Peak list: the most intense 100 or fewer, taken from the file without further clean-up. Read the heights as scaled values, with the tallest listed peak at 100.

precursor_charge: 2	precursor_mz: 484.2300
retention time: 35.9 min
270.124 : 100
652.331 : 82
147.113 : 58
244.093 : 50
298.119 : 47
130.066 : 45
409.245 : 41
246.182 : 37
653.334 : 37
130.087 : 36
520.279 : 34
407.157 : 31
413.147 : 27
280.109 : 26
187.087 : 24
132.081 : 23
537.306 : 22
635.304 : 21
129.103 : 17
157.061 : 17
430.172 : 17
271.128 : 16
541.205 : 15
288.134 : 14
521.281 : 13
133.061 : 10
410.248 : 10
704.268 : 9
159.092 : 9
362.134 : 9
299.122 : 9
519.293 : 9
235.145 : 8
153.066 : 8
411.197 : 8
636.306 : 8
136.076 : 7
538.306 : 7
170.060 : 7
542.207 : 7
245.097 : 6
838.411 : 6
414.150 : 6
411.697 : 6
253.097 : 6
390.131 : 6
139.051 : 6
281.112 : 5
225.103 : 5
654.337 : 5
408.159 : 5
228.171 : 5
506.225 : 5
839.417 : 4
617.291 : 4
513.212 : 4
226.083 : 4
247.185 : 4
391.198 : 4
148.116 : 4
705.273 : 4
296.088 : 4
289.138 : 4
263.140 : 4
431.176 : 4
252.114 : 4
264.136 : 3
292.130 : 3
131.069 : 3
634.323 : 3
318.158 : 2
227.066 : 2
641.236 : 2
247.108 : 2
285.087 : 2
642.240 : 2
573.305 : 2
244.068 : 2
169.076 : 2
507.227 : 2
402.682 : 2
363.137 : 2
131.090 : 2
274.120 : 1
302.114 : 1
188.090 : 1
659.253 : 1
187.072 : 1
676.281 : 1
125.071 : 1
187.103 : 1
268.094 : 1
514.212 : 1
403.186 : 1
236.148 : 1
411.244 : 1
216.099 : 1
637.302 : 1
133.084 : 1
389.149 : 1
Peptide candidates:
- Q(+0.98)WDQYVK, 99%
Mass error: +0.8 ppm
Protein match: Phosphatidylcholine transfer protein (PCTP, Q9UKL6)
Protein positions: 80-86
Neutral mass: 966.445 Da
Residues the ladder does not order: none
Marked peaks: 147.113: y(1); 246.182: y(2); 409.245: y(3); 537.306: y(4); 652.331: y(5); 838.411: y(6); 129.103: y(1)-H2O; 130.087: y(1)-NH3; 228.171: y(2)-H2O; 519.293: y(4)-H2O; 520.279: y(4)-NH3; 634.323: y(5)-H2O; 635.304: y(5)-NH3; 318.158: y(5)-NH3++; 411.197: y(6)-NH3++; 298.119: b(2)-H2O; 413.147: b(3)-H2O; 541.205: b(4)-H2O; 704.268: b(5)-H2O; 288.134: a(2); 216.099: int(DQ-CO); 235.145: int(YV-CO); 244.093: int(DQ); 263.140: int(YV); 264.136: int(QY-CO); 274.120: int(WD-CO); 292.130: int(QY); 302.114: int(WD); 391.198: int(QYV); 407.157: int(DQY); 430.172: int(WDQ); 506.225: int(DQYV); 136.076: Y immonium; 159.092: W immonium; 131.090: y(1)-NH3 isotope; 148.116: y(1) isotope; 236.148: int(YV-CO) isotope; 245.097: int(DQ) isotope; 247.185: y(2) isotope; 289.138: a(2) isotope; 299.122: b(2)-H2O isotope; 408.159: int(DQY) isotope; 410.248: y(3) isotope; 411.697: y(6)-NH3++ isotope; 414.150: b(3)-H2O isotope; 431.176: int(WDQ) isotope; 507.227: int(DQYV) isotope; 521.281: y(4)-NH3 isotope; 538.306: y(4) isotope; 542.207: b(4)-H2O isotope; 636.306: y(5)-NH3 isotope; 653.334: y(5) isotope; 654.337: y(5) 2nd isotope; 705.273: b(5)-H2O isotope; 839.417: y(6) isotope

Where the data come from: The sample derives from Homo sapiens. The peptides result from digestion with trypsin. Fragmented using HCD.